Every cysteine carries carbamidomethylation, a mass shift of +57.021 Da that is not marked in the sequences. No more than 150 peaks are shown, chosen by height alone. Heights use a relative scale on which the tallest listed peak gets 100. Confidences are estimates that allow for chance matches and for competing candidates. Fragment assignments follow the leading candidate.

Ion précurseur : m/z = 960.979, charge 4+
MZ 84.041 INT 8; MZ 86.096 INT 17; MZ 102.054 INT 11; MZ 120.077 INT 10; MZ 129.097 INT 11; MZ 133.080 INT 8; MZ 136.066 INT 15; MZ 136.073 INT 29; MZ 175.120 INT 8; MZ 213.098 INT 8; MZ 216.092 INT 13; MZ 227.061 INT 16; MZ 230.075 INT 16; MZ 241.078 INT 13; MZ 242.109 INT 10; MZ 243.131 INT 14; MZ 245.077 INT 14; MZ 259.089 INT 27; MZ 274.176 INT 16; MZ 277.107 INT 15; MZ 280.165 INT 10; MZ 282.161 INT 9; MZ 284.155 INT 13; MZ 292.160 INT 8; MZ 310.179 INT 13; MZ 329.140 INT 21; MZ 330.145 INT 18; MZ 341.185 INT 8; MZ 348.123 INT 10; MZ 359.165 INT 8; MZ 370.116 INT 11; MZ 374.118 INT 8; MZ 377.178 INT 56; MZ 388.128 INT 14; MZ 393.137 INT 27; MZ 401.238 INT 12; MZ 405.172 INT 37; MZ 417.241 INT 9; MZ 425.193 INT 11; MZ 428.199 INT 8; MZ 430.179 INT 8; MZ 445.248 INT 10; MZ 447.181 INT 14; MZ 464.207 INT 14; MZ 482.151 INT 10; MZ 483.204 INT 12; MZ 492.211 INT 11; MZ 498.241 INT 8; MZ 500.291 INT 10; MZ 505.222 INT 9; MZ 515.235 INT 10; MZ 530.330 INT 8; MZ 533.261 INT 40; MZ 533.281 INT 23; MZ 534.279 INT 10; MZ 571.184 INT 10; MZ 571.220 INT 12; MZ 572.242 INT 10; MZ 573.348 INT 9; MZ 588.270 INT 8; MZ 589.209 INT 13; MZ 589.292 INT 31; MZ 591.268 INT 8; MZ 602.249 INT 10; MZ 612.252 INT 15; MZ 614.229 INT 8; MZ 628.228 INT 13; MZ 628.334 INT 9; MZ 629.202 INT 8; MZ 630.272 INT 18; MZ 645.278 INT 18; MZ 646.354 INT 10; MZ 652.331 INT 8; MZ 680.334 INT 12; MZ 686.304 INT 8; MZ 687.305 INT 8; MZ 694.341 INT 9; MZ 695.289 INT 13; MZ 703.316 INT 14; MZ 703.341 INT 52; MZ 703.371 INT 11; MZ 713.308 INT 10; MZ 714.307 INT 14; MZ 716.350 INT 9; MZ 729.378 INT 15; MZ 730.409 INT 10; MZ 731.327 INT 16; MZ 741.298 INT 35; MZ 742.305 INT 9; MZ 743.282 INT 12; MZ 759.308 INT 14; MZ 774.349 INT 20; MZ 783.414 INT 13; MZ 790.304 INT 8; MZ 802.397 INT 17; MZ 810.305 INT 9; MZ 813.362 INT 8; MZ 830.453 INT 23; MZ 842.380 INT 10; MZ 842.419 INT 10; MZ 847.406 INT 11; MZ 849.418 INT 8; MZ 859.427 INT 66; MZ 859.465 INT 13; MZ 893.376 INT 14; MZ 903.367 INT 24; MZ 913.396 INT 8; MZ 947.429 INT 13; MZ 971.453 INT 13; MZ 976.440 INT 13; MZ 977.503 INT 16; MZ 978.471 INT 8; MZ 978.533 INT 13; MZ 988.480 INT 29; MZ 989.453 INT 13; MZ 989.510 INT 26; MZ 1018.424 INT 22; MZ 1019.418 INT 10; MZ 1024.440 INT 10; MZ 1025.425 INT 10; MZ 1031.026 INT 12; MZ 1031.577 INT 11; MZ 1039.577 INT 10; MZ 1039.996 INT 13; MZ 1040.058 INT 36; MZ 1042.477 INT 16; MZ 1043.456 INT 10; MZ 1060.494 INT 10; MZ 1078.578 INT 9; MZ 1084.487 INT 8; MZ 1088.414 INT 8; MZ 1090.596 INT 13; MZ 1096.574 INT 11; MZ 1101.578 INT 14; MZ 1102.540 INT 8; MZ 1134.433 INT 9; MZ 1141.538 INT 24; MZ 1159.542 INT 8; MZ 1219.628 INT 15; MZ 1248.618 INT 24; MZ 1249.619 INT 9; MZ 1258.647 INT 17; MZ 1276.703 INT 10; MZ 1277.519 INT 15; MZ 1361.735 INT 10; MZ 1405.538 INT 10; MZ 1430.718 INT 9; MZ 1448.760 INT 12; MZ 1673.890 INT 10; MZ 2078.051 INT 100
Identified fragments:
175.120,y1 +R
589.292,y5
703.341,y6 +N
802.397,y7 +V
859.427,y8 +G
988.480,y9 +E
1248.618,y11 +FL
1448.760,y13 +SL
1673.890,y15 +KP
2078.051,y19
245.077,b2 +ED
374.118,b3 +E
589.209,b5 +NT
759.308,b7 +GI
1060.494,b10 +TSL
1159.542,b11 +V
686.304,y6-NH3
971.453,y9-NH3
1430.718,y13-H2O
716.350,y13-NH3++
1031.026,y19-NH3++
628.228,b6-H2O
629.202,b6-NH3
741.298,b7-H2O
1042.477,b10-H2O
1043.456,b10-NH3
1141.538,b11-H2O
102.054,a1
401.238,internal TSLV
445.248,internal PSLF
492.211,internal VNDY
86.096,immonium L/I
136.073,immonium Y
742.305,b7-H2O iso1
1249.619,y11 iso1
Candidate: EDENTGITSLVVNDYIPSGYKPSLFLEGVNGEEVR
Probability correct: 90%
Mods: none
Backbone bonds with an ion: 16 of 34
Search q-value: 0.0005
Observed mass: 3839.887 Da
Order not shown by the fragments: E1-D2, N4-T5, G6-I7, T8-L10, V12-I16, P17-Y20, K21-P22, S23-L24, F25-L26, G31-V34

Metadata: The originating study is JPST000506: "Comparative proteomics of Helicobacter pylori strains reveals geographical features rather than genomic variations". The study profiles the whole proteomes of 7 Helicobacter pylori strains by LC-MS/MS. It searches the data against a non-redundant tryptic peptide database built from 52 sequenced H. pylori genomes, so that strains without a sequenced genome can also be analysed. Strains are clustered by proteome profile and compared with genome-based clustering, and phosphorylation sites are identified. Experimental condition: organism: Helicobacter pylori. For digestion, trypsin was used.